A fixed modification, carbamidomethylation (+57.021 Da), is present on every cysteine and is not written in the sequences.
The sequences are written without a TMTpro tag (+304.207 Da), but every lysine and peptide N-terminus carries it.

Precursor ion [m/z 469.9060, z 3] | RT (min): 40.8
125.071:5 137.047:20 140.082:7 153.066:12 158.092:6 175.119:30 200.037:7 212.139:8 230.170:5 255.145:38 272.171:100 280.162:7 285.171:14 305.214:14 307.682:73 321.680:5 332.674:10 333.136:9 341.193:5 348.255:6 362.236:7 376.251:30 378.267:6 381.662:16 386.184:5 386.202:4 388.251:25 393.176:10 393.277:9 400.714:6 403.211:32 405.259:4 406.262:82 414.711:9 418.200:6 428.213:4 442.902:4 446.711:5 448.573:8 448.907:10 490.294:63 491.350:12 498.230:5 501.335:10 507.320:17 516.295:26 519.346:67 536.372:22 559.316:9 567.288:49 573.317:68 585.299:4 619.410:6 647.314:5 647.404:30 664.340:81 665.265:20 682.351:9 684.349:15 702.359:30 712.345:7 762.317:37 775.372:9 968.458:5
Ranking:
* ANS(-h2o)M(ox)EGLMPR (90%)
Calculated monoisotopic mass: 1406.6971 Da
Intensity explained: 39%
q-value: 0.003
Source protein: Adenylate cyclase type 6 (ADCY6, O43306)
Protein's organism: Homo sapiens
Neutral mass: 1406.696 Da
Stretches of unproven order: none
Assignments:
  158.092 y1-NH3
  175.119 y1
  255.145 y2-NH3
  272.171 y2
  305.214 whole tag
  348.255 a1
  376.251 b1
  386.184 y3-NH3
  403.211 y3
  448.573 precursor-CH4SO 3+
  448.907 precursor-CH4SO 3+ iso1
  490.294 b2
  516.295 y4
  559.316 b3
  573.317 y5
  684.349 y6-H2O
  702.359 y6
  968.458 y9-CH4SO

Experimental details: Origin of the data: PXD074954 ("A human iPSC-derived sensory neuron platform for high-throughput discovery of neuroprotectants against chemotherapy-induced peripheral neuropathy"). Taxon: Homo sapiens. Conditions of this sample: run type: fraction series; extract: Fe-NTA phosphopeptide enrichment; fraction: 14. Proteolytic enzyme: trypsin. Tandem mass spectra were obtained on Orbitrap Ascend by means of HCD fragmentation.